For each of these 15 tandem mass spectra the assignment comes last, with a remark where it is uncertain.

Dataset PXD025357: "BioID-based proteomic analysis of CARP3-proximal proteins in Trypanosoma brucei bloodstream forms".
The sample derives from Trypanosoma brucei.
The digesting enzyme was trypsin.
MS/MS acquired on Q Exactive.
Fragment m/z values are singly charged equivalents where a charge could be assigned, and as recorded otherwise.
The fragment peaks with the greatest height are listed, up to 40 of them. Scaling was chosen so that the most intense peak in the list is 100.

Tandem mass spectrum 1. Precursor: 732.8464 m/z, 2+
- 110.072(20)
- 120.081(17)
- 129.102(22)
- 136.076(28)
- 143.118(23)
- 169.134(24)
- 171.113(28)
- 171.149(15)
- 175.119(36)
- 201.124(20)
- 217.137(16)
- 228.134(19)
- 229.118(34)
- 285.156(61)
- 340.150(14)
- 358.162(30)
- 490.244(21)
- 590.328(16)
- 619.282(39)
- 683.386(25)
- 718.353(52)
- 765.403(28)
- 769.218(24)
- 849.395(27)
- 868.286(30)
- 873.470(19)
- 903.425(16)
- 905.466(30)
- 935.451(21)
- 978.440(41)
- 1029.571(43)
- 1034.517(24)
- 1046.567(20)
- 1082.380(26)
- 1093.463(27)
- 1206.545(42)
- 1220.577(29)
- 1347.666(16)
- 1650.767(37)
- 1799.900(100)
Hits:
* LMDAESEVAGLSSR (0.70)
Peak assignments: y1 = 175.119 | a2 = 217.137 | y6 = 590.328 | y9 = 905.466 | y10 = 1034.517 | y12 = 1220.577

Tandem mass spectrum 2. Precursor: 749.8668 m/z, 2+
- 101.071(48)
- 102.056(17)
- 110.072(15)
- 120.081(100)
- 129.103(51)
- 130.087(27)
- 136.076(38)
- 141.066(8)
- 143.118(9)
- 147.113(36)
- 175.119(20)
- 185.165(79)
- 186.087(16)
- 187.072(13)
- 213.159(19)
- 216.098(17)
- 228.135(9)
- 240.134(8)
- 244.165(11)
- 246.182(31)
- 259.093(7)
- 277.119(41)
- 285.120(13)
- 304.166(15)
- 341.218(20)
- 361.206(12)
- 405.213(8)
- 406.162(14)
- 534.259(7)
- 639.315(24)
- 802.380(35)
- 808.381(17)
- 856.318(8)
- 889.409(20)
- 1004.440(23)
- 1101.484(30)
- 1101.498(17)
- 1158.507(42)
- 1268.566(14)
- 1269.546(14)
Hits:
* LVQGPN(deam)SYFMDVK (0.99)
Monoisotopic mass: 1497.7174 Da; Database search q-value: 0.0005
Peak assignments: immonium Q = 101.071 | immonium F = 120.081 | y1-H2O = 129.103 | y1-NH3 = 130.087 | immonium Y = 136.076 | y1 = 147.113 | a2 = 185.165 | internal QG = 186.087 | b2 = 213.159 | internal VQ = 228.135 | y2 = 246.182 | b3 = 341.218 | y3 = 361.206 | y5 = 639.315 | y6 = 802.380 | y7 = 889.409 | y8 = 1004.440 | y9 = 1101.498 | y10 = 1158.507 | y11-H2O = 1268.566 | y11-NH3 = 1269.546

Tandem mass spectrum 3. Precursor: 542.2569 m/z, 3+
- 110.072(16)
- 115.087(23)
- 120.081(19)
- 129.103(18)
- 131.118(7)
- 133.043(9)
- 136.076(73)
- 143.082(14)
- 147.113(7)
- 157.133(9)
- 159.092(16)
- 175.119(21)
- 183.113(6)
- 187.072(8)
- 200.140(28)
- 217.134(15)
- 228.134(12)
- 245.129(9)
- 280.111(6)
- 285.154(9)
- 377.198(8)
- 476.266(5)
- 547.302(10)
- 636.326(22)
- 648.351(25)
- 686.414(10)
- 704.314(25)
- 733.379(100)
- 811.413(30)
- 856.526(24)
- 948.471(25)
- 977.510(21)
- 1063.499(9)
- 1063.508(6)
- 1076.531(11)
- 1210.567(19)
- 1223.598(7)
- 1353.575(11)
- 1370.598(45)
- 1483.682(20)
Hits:
* SGAWFPFKPC(cam)GGSAR (0.65)
Peak assignments: immonium F = 120.081 | immonium C(cam) = 133.043 | immonium W = 159.092 | y1 = 175.119 | y7 = 704.314 | y10 = 1076.531 | y11 = 1223.598

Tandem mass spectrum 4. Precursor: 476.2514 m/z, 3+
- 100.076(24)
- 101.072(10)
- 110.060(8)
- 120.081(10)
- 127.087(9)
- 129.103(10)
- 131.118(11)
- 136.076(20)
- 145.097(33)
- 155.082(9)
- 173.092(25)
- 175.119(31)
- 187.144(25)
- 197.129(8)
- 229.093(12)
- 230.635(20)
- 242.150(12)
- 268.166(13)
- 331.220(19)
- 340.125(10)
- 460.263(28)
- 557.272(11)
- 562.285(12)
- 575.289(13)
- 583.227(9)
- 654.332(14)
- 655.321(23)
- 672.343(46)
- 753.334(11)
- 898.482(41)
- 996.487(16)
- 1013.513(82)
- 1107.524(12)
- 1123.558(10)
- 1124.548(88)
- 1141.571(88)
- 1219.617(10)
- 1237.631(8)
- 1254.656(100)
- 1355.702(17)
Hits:
* ATLQNNLPN(deam)ERR (0.99)
Monoisotopic mass: 1425.7324 Da
Peak assignments: immonium Q = 101.072 | a2 = 145.097 | b2-H2O = 155.082 | b2 = 173.092 | y1 = 175.119 | internal NN = 229.093 | y3²⁺ = 230.635 | internal LQ = 242.150 | b3-H2O = 268.166 | y2 = 331.220 | y3 = 460.263 | y9-H2O²⁺ = 562.285 | y4 = 575.289 | y5-H2O = 654.332 | y5-NH3 = 655.321 | y5 = 672.343 | y8-NH3 = 996.487 | y8 = 1013.513 | y9-H2O = 1123.558 | y9-NH3 = 1124.548 | y9 = 1141.571 | y10-NH3 = 1237.631 | y10 = 1254.656 | y11 = 1355.702

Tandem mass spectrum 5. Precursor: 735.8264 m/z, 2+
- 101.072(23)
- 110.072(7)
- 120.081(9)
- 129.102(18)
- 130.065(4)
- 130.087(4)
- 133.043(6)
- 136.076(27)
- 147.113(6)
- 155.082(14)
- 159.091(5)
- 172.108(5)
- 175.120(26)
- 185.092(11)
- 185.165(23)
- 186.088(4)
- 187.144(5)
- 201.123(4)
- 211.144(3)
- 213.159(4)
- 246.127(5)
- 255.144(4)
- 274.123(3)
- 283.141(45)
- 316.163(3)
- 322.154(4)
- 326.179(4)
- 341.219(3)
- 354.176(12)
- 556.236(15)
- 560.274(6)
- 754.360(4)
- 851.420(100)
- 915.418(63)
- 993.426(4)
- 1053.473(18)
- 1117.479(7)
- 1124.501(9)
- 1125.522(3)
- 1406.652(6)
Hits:
* PGQASDPFYWM(ox)R (0.98)
Monoisotopic mass: 1469.6398 Da; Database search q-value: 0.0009
Peak assignments: immonium Q = 101.072 | immonium F = 120.081 | immonium Y = 136.076 | b2 = 155.082 | immonium W = 159.091 | y1 = 175.120 | internal GQ = 186.088 | a3 = 255.144 | b3 = 283.141 | y2 = 322.154 | b4 = 354.176 | b6 = 556.236 | y6-CH4SO = 851.420 | y6 = 915.418 | y8-CH4SO = 1053.473 | y8 = 1117.479

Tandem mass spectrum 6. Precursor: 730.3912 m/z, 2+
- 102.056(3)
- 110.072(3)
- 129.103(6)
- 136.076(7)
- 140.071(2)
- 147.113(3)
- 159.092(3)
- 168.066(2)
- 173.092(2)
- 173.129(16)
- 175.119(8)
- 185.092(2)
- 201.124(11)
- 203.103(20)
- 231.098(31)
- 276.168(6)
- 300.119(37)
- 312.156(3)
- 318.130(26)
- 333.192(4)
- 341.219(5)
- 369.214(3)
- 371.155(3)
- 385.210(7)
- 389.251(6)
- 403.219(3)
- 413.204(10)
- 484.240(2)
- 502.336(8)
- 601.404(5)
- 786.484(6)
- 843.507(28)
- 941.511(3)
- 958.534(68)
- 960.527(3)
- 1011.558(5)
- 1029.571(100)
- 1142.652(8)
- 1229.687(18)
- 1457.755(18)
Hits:
* TESIAN(deam)GGQVLLTR (0.99)
Monoisotopic mass: 1458.7678 Da; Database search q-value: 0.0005
Peak assignments: immonium E = 102.056 | internal SI-CO = 173.129 | y1 = 175.119 | internal SI = 201.124 | a2 = 203.103 | b2 = 231.098 | y2 = 276.168 | b3-H2O = 300.119 | b3 = 318.130 | internal QVL = 341.219 | y3 = 389.251 | b4-H2O = 413.204 | b5-H2O = 484.240 | y4 = 502.336 | y5 = 601.404 | y7 = 786.484 | y8 = 843.507 | y9-NH3 = 941.511 | y9 = 958.534 | y10-H2O = 1011.558 | y10 = 1029.571 | y11 = 1142.652 | y12 = 1229.687

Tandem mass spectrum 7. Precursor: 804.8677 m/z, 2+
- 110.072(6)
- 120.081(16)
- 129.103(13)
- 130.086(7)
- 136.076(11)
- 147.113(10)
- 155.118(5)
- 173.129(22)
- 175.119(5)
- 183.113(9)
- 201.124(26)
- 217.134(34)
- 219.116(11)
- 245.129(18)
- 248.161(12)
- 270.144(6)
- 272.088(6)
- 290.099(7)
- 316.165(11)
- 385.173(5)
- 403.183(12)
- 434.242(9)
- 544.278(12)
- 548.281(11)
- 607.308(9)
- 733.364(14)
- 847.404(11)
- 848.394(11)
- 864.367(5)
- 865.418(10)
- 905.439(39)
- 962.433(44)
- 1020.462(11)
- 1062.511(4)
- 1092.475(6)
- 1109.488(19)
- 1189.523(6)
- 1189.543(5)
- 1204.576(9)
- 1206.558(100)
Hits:
* LSSDPFNN(deam)NANWTK (0.75)
* LSSDPFN(deam)NNANWTK (0.20)
The doubt is over which residue is modified.
Peak assignments, taking the likeliest candidate: immonium F = 120.081 | y1-H2O = 129.103 | y1-NH3 = 130.086 | y1 = 147.113 | a2 = 173.129 | b2-H2O = 183.113 | b2 = 201.124 | internal PF-CO = 217.134 | internal PF = 245.129 | y2 = 248.161 | b3-H2O = 270.144 | internal SSD-H2O = 272.088 | internal SSD = 290.099 | b4-H2O = 385.173 | b4 = 403.183 | y3 = 434.242 | y4 = 548.281 | y6 = 733.364 | y7 = 848.394 | y8 = 962.433 | y9-NH3 = 1092.475 | y10-NH3 = 1189.523 | y10 = 1206.558

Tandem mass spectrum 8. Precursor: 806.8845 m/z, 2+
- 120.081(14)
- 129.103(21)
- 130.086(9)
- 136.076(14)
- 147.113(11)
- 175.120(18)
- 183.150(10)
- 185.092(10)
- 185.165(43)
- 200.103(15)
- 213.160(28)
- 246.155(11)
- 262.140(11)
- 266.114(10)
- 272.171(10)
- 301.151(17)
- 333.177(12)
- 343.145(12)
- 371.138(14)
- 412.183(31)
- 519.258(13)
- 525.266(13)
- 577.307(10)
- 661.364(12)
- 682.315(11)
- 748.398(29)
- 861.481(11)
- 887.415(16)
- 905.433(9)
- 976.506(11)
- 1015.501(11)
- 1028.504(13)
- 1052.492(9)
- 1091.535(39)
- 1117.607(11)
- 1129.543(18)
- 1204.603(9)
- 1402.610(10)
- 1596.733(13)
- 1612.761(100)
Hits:
* C(cam)N(-nh3)LLNKDEEELPR (0.40)
Peak assignments: y1 = 175.120 | y2 = 272.171 | a3 = 343.145 | b3 = 371.138 | y7 = 887.415 | y8 = 1015.501 | y9 = 1129.543 | precursor = 1612.761

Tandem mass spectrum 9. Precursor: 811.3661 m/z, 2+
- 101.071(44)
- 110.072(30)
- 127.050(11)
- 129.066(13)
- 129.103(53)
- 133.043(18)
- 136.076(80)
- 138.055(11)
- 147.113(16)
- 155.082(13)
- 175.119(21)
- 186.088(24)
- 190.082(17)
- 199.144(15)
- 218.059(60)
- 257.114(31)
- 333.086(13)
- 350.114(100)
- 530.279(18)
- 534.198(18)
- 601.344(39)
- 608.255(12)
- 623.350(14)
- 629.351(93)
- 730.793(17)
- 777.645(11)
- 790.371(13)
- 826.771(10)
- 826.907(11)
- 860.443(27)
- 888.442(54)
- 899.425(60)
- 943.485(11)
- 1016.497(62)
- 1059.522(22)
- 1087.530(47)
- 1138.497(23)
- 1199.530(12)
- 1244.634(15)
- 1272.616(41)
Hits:
* MREIVC(cam)VQAGQC(cam)GN (0.99)
Monoisotopic mass: 1620.7171 Da; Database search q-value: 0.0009
Peak assignments: immonium Q = 101.071 | immonium C(cam) = 133.043 | y2 = 190.082 | y3-NH3 = 333.086 | y3 = 350.114 | b4 = 530.279 | a5 = 601.344 | b5 = 629.351 | a7 = 860.443 | b7 = 888.442 | b8 = 1016.497 | b9 = 1087.530 | b11 = 1272.616

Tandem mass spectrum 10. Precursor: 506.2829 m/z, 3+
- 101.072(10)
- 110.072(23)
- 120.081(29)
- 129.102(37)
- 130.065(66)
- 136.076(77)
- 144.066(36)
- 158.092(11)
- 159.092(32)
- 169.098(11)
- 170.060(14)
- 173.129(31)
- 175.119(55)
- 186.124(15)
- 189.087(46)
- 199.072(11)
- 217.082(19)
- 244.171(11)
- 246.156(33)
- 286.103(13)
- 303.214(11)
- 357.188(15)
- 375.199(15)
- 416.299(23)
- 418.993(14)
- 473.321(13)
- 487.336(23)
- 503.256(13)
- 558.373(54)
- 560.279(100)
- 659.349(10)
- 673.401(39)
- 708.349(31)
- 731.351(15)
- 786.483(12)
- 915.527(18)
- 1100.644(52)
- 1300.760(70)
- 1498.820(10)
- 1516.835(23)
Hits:
* DTSIK(cam)EIDAALKR (0.75)
Peak assignments: y1-NH3 = 158.092 | y1 = 175.119 | a2 = 189.087 | b2-H2O = 199.072 | b2 = 217.082 | y4²⁺ = 244.171 | b3-H2O = 286.103 | y2 = 303.214 | y3 = 416.299 | y4 = 487.336 | y5 = 558.373 | y6 = 673.401 | b6 = 731.351 | y7 = 786.483 | y8 = 915.527 | y9 = 1100.644 | y11 = 1300.760 | precursor = 1516.835

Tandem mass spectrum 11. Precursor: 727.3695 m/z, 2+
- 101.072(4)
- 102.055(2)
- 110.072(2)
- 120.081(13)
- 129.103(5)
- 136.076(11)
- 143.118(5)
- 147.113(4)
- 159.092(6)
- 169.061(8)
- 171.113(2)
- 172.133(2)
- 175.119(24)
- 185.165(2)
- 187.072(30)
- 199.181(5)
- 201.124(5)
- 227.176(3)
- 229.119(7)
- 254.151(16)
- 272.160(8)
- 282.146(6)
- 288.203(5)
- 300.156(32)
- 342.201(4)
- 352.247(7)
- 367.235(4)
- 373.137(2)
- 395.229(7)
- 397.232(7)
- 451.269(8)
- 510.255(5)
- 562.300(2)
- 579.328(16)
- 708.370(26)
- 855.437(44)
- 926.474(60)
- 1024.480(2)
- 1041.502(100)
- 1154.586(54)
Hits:
* EGILDAFEQYLR (0.99)
Monoisotopic mass: 1452.7249 Da; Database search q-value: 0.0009
Peak assignments: immonium Q = 101.072 | a1 = 102.055 | immonium F = 120.081 | immonium Y = 136.076 | internal GI-CO = 143.118 | b2-H2O = 169.061 | internal GI = 171.113 | y1 = 175.119 | b2 = 187.072 | internal IL-CO = 199.181 | internal LD-CO = 201.124 | internal IL = 227.176 | internal LD = 229.119 | a3 = 272.160 | b3-H2O = 282.146 | y2 = 288.203 | b3 = 300.156 | internal ILD = 342.201 | b4-H2O = 395.229 | y3 = 451.269 | b5-H2O = 510.255 | y4-NH3 = 562.300 | y4 = 579.328 | y5 = 708.370 | y6 = 855.437 | y7 = 926.474 | y8-NH3 = 1024.480 | y8 = 1041.502 | y9 = 1154.586

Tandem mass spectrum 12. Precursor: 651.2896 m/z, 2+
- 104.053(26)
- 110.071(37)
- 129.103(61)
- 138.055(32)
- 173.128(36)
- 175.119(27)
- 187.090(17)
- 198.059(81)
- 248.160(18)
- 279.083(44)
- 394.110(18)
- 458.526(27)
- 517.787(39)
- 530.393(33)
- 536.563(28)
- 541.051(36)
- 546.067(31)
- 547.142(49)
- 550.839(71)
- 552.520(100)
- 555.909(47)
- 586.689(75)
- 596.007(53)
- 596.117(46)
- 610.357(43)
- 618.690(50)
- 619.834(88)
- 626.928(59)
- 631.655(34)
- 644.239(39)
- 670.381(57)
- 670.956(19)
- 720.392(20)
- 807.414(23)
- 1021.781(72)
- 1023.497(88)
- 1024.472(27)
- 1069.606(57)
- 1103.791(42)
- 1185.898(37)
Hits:
* MM(ox)DTSGTNTVTK (0.50)
* M(ox)MDTSGTNTVTK (0.35)
The doubt is over which residue is modified.
Peak assignments, taking the likeliest candidate: immonium M = 104.053 | y1-H2O = 129.103 | y2 = 248.160 | b2 = 279.083 | b3 = 394.110 | y7 = 720.392 | y8 = 807.414 | y10 = 1023.497

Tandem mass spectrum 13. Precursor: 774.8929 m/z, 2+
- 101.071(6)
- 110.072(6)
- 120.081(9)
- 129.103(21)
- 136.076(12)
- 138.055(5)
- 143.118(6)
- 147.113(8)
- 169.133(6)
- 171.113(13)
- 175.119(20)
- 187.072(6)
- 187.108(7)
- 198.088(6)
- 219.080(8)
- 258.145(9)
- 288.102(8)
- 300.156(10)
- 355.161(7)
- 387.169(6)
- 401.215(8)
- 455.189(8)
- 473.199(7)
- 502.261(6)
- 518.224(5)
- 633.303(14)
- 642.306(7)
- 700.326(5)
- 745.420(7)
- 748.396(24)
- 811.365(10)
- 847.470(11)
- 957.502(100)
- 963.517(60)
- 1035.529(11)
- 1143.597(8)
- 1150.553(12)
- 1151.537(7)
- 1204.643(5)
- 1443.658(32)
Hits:
* SVAM(ox)SVPDNELITR selected as M+1 (0.85)
Monoisotopic mass: 1546.7661 Da; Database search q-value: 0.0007
Peak assignments: y1 = 175.119 | b2 = 187.108 | b3 = 258.145 | b4-H2O = 387.169 | y6 = 745.420 | y8 = 957.502 | y10 = 1143.597

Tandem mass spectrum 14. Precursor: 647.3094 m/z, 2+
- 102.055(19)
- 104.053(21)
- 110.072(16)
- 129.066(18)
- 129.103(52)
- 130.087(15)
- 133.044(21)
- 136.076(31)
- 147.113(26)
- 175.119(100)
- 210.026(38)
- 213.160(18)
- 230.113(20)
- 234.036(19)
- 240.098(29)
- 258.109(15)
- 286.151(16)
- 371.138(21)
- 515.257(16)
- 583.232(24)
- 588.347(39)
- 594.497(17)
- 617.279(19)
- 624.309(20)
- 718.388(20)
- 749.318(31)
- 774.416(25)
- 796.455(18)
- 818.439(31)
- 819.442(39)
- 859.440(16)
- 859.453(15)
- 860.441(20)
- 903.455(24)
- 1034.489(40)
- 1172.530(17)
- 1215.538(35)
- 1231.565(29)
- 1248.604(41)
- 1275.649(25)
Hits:
* EQMEQQLTER selected as M+2 (0.60)
Peak assignments: a1 = 102.055 | immonium M = 104.053 | y1 = 175.119 | a2 = 230.113 | b2-H2O = 240.098 | b2 = 258.109 | y2-H2O = 286.151 | b3-H2O = 371.138 | y6 = 774.416 | y7 = 903.455 | y8 = 1034.489

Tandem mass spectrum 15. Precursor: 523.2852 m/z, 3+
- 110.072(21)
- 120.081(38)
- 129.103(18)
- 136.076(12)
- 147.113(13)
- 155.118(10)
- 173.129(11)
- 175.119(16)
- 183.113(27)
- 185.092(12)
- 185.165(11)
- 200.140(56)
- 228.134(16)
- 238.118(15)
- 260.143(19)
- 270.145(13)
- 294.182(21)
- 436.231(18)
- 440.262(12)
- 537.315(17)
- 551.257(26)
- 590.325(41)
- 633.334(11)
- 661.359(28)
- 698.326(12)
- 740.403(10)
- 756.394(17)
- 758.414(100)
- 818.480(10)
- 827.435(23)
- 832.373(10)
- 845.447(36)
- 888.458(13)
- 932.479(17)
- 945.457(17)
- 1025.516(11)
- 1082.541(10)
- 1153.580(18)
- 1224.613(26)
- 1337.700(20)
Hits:
* NLLAAGHDSGVHVFK selected as M+3 (0.90)
Monoisotopic mass: 1563.8158 Da
Peak assignments: immonium H = 110.072 | immonium F = 120.081 | y1-H2O = 129.103 | y1 = 147.113 | a2 = 200.140 | b2 = 228.134 | y2 = 294.182 | y8 = 888.458 | y9 = 1025.516 | y10 = 1082.541 | y11 = 1153.580 | y12 = 1224.613 | y13 = 1337.700